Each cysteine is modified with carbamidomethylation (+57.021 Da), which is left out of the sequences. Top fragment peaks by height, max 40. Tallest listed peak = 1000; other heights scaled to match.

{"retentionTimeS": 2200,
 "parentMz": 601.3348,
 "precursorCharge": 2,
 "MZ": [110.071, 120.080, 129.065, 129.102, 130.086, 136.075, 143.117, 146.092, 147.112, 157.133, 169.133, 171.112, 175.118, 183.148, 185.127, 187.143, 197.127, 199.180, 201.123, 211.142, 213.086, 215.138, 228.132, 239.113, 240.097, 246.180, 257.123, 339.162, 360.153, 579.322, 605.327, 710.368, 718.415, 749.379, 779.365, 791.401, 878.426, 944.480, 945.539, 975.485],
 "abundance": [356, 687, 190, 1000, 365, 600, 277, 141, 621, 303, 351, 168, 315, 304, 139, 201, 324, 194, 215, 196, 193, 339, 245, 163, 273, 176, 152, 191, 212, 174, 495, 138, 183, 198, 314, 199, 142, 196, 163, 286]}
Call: QQVQLPDFVK
Posterior probability: 99%
PTMs: none | Formula: C55H88N14O16 | Calculated mass: 1200.6503 Da | Intensity explained: 44% | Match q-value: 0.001 | Measured neutral mass: 1200.655 Da | Residues the ladder does not order: V3-Q4, P6-F8
Annotation: y1+ = 147.11, y2+ = 246.18, y5+ = 605.33, y6+ = 718.42, y8+ = 945.54, b2+ = 257.12, y1-H2O+ = 129.10, y1-NH3+ = 130.09, b2-H2O+ = 239.11, b2-NH3+ = 240.10, b3-NH3+ = 339.16, b5-H2O+ = 579.32, b7-H2O+ = 791.40, int PDF = 360.15, imm(F) = 120.08

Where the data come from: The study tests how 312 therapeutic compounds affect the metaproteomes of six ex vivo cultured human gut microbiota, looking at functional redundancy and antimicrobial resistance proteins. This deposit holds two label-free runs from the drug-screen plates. Experimental condition: organism: human gut metagenome; material: feces (ex vivo cultured gut microbiota). The peptides come from proteins digested with trypsin. The measurements used Orbitrap Exploris 480 as the mass spectrometer and HCD for fragmentation.